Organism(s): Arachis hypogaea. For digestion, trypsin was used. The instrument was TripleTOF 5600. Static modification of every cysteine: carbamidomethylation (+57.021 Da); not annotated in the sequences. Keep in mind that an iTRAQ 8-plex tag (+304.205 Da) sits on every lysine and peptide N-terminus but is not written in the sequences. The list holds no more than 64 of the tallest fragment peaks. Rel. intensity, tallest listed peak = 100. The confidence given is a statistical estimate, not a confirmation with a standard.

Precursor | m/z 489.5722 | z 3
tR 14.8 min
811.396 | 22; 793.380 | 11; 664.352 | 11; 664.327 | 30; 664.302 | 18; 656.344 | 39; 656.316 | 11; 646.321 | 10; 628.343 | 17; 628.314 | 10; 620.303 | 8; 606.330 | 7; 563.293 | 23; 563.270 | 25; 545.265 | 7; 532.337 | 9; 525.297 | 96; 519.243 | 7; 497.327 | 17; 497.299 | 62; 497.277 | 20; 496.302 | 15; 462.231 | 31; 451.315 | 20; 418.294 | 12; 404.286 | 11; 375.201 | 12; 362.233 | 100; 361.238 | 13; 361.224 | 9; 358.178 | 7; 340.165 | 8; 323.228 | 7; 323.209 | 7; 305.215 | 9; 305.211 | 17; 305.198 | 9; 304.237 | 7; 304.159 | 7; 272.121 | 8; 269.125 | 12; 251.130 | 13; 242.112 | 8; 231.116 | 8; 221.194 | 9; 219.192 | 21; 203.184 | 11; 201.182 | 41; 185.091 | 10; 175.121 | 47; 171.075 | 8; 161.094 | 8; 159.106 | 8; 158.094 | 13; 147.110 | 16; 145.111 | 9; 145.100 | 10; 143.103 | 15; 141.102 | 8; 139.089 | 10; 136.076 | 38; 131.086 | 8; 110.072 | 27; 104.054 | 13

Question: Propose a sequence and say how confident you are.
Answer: GYMFTTSAER
Assignment confidence: almost certain

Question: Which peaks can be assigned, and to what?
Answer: 104.054 Imm-M; 136.076 Imm-Y; 158.094 y1-NH3; 175.121 y1; 304.159 y2; 305.215 tag ion; 358.178 y3-NH3; 362.233 b1; 375.201 y3; 462.231 y4; 497.299 a2; 525.297 b2; 545.265 y5-H2O; 563.270 y5; 628.343 a3; 646.321 y6-H2O; 656.344 b3; 664.327 y6; 793.380 y7-H2O; 811.396 y7

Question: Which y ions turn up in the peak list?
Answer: y1, y2, y3, y4, y5, y6 and y7.

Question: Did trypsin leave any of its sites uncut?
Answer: None present.

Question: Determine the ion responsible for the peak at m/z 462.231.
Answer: The peak at m/z 462.231 is the ion y4, which here means the last 4 residues (SAER), charge 1+.